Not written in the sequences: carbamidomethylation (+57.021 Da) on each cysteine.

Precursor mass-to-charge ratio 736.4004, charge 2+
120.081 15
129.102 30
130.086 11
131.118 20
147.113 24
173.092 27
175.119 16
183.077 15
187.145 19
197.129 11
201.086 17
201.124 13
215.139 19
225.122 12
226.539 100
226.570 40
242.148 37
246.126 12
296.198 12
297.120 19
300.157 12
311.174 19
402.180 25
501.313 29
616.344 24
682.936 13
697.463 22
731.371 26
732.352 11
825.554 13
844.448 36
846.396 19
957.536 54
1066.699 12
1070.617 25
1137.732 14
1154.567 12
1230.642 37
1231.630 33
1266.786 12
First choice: IQCILIDDGLGVR
Posterior probability: 0.99
Other contenders: none
Precursor error: -0.1 ppm
Explained intensity: 36%
Cleavages seen: 8 of 12
Specificity: one end was not made by the enzyme
Stretches of unproven order: I1-Q2, G9-V12
Matched peaks:
175.12  y1
501.31  y5
616.34  y6
731.37  y7
844.45  y8
957.54  y9
1070.62  y10
1230.64  y11
242.15  b2
402.18  b3
300.16  y6-NH3²⁺
225.12  b2-NH3

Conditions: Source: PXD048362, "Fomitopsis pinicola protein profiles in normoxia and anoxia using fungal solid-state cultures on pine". Organism(s): Fomitopsis pinicola. The proteins had been digested by trypsin. Tandem mass spectra were obtained on Orbitrap Exploris 480.